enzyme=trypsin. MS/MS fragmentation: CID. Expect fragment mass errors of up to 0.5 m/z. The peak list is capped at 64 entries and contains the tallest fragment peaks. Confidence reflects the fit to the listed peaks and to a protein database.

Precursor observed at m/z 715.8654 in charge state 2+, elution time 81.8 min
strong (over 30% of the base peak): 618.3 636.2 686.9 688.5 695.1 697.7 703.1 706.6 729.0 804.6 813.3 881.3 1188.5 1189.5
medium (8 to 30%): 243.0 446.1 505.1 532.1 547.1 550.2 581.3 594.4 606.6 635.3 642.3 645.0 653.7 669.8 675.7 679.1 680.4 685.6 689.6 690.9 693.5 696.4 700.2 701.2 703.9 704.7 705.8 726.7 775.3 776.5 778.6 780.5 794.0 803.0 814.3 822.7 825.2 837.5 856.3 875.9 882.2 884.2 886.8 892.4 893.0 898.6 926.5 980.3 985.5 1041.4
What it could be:
- IEFDICYTSVLK: 99%
Theoretical neutral mass: 1429.7163 Da
Precursor error: -0.0 ppm
Matched intensity: 27%
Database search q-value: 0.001
Neutral mass: 1429.716 Da
Matched peaks:
| m/z | ion |
|---|---|
| 243.0 | b2+ |
| 446.1 | y4+ |
| 505.1 | b4+ |
| 547.1 | y5+ |
| 618.3 | b5+ |
| 706.6 | precursor-H2O++ |
| 813.3 | y7+ |
| 814.3 | y7+ M+1 |
| 884.2 | b7+ |
| 926.5 | y8+ |
| 985.5 | b8+ |
| 1041.4 | y9+ |
| 1188.5 | y10+ |
| 1189.5 | y10+ M+1 |